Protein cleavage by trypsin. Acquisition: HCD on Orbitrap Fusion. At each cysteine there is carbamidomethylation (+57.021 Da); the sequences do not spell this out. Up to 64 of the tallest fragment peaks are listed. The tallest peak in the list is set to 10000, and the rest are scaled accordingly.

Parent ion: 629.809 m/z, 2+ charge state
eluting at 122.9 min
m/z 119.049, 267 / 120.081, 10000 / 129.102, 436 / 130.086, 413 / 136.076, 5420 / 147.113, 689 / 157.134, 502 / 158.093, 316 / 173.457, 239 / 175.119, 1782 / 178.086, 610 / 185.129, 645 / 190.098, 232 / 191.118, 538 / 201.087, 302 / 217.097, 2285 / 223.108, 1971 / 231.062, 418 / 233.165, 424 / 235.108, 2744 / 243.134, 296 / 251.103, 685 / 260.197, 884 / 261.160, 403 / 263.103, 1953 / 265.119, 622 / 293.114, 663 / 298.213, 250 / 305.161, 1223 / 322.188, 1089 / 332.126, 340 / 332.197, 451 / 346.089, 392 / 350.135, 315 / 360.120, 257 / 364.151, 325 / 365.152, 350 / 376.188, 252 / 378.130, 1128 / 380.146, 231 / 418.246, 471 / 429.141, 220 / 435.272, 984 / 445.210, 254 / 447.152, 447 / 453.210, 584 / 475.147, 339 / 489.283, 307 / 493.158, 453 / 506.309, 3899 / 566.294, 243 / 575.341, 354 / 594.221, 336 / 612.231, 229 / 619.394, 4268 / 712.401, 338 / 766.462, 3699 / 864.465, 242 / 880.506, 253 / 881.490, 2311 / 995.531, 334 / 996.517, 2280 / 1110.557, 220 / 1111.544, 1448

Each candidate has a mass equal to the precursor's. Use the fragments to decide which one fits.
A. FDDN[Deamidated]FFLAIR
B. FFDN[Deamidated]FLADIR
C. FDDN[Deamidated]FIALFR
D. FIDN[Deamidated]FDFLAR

Result: C, FDDN[Deamidated]FIALFR.

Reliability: 0.99
Annotated peaks: 120.08 (imm F), 157.13 (internal-IA-CO), 158.09 (y1-NH3), 175.12 (y1), 185.13 (internal-IA), 231.06 (internal-DD), 233.17 (internal-FI-CO), 235.11 (a2), 261.16 (internal-FI), 263.10 (b2), 298.21 (internal-IAL), 305.16 (y2-NH3), 322.19 (y2), 332.20 (internal-FIA), 346.09 (internal-DDN[Deamidated]), 350.14 (a3), 360.12 (b3-H2O), 376.19 (internal-N[Deamidated]FI), 378.13 (b3), 418.25 (y3-NH3), 435.27 (y3), 475.15 (b4-H2O), 489.28 (y4-NH3), 493.16 (b4), 506.31 (y4), 619.39 (y5), 766.46 (y6), 864.47 (y7-NH3), 881.49 (y7), 996.52 (y8), 1111.54 (y9)